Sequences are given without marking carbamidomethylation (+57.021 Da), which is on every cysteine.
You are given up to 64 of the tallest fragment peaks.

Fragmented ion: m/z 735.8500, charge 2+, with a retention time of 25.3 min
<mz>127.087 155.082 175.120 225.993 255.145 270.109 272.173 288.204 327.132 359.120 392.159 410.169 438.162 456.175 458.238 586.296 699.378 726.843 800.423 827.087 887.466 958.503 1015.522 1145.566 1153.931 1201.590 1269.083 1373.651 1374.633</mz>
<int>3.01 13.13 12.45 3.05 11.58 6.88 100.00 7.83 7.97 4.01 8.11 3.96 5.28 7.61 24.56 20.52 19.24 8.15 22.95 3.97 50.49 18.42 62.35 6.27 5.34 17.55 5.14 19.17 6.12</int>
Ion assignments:
* 175.120 = y1
* 272.173 = y2
* 458.238 = y4
* 586.296 = y5
* 699.378 = y6
* 800.423 = y7
* 887.466 = y8
* 958.503 = y9
* 1015.522 = y10
* 1201.590 = y12
* 1373.651 = y14
* 155.082 = b2
* 270.109 = b3
* 327.132 = b4
* 456.175 = b5
* 255.145 = y2-NH3
* 438.162 = b5-H2O
* 127.087 = a2
* 726.843 = parent-H2O^2+
* 359.120 = internal GN[+0.9840]GE
Rank 1: PGN[+0.9840]GEGASTLQGEPR (confident, 99%)
Precursor error: +7.3 ppm
Explained intensity: 90%
Species: Homo sapiens

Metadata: Organism: Homo sapiens. Fragmentation technique: HCD.